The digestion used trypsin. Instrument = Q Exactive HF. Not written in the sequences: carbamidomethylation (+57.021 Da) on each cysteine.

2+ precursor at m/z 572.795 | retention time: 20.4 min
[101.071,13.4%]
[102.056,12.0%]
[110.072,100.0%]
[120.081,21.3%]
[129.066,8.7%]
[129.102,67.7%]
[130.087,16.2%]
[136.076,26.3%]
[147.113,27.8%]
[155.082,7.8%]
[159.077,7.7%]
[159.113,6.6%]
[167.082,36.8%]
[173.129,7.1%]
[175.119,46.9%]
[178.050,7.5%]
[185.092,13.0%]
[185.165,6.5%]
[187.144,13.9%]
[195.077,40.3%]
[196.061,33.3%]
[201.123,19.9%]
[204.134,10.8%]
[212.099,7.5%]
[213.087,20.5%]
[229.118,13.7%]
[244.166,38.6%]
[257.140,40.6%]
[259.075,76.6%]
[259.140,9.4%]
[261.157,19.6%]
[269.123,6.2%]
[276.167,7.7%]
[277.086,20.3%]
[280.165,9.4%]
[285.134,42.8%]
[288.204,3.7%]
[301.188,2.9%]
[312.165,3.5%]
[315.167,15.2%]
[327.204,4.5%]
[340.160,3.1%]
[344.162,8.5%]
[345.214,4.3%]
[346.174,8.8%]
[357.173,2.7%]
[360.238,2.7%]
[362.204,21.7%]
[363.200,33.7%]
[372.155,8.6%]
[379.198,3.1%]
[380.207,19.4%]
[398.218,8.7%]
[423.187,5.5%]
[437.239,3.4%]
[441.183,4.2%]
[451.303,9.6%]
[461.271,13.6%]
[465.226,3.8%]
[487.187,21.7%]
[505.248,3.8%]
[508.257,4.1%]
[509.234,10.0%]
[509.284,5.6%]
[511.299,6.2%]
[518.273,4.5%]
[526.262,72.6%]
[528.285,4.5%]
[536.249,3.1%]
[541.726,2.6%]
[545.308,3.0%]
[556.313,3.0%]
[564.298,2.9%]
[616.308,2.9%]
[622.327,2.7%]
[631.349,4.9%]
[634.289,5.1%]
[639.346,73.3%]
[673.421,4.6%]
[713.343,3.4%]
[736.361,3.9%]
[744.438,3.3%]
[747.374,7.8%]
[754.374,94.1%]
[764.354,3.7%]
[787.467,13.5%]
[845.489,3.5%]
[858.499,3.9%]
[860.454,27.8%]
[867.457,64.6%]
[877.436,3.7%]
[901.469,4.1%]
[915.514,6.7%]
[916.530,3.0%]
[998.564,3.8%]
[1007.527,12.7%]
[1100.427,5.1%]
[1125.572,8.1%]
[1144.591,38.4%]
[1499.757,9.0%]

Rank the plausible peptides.
1. HFLIECTPK 99%

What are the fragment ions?
102.056 = imm E | 110.072 = imm H | 120.081 = imm F | 129.102 = y1-H2O+ | 130.087 = y1-NH3+ | 147.113 = y1+ | 244.166 = y2+ | 257.140 = a2+ | 285.134 = b2+ | 327.204 = y3-H2O+ | 345.214 = y3+ | 380.207 = b3-H2O+ | 398.218 = b3+ | 505.248 = y4+ | 511.299 = b4+ | 622.327 = b5-H2O+ | 634.289 = y5+ | 747.374 = y6+ | 860.454 = y7+ | 1007.527 = y8+
Looks chimeric with: EM[Oxidation]IDIYSTR, charge 2, m/z 572.27; its peaks: 175.119 = y1+ | 276.167 = y2+ | 277.086 = b2+ | 363.200 = y3+ | 526.262 = y4+ | 639.346 = y5+ | 754.374 = y6+ | 867.457 = y7+